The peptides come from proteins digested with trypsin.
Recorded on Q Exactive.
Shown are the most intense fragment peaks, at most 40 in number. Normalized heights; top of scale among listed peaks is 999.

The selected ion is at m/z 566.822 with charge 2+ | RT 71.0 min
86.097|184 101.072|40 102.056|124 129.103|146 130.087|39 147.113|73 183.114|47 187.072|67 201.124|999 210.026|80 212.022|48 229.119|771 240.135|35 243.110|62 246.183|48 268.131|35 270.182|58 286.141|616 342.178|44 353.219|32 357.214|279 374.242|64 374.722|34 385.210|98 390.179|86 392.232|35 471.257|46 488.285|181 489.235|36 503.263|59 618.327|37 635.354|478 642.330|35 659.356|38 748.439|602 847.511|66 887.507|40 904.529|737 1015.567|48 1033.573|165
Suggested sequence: VEGVIFNQVK
Chance of being right: 0.99
Lower-ranked matches: none
Elemental formula: C52H85N13O15; Cleavages seen: 9 of 9; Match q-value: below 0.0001; Stretches of unproven order: none
Annotation:
86.097|184 [immonium L/I] 101.072|40 [immonium Q] 102.056|124 [immonium E] 129.103|146 [y1-H2O] 130.087|39 [y1-NH3] 147.113|73 [y1] 183.114|47 [?] 187.072|67 [internal EG] 201.124|999 [a2] 210.026|80 [?] 212.022|48 [?] 229.119|771 [b2] 240.135|35 [?] 243.110|62 [internal NQ] 246.183|48 [y2] 268.131|35 [b3-H2O] 270.182|58 [internal GVI] 286.141|616 [b3] 342.178|44 [internal NQV] 353.219|32 [?] 357.214|279 [y3-NH3] 374.242|64 [y3] 374.722|34 [y6²⁺] 385.210|98 [b4] 390.179|86 [internal FNQ] 392.232|35 [?] 471.257|46 [y4-NH3] 488.285|181 [y4] 489.235|36 [?] 503.263|59 [internal IFNQ] 618.327|37 [y5-NH3] 635.354|478 [y5] 642.330|35 [?] 659.356|38 [?] 748.439|602 [y6] 847.511|66 [y7] 887.507|40 [y8-NH3] 904.529|737 [y8] 1015.567|48 [y9-H2O] 1033.573|165 [y9]